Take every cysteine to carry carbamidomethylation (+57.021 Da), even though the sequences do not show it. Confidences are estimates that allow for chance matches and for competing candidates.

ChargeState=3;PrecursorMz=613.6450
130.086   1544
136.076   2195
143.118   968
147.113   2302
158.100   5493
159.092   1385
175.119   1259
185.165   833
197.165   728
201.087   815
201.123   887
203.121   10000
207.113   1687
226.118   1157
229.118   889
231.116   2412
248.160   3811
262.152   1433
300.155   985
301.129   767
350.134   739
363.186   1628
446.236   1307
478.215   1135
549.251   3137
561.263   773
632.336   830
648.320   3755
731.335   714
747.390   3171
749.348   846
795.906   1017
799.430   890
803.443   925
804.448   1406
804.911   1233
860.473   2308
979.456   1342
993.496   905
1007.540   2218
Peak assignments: 203.121: a2, 248.160: y2, 648.320: y6, 747.390: y7, 549.251: y5, 231.116: b2, 860.473: y8, 147.113: y1, 1007.540: y9, 363.186: y3, 130.086: y1-NH3, 979.456: b9, 804.911: y15^2, 478.215: y4, 795.906: y15-H2O^2, 300.155: int. VEA, 229.118: int. VE, 201.123: int. VE-CO, 201.087: int. EA
Best hit: MVEAASDKFIVVADDTK
Probability: 99%
PTMs: none
Calculated mass: 1837.9132 Da
Precursor error: +0.0 ppm
Matched intensity: 62%
Taxon: Cajanus cajan
Neutral mass: 1837.913 Da
Order taken from the database: M1-V2, E3-K8

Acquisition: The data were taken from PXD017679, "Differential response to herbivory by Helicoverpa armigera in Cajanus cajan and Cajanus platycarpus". The biological source of the sample is Cajanus cajan. Proteolytic enzyme: trypsin. Spectra were acquired on Q Exactive HF.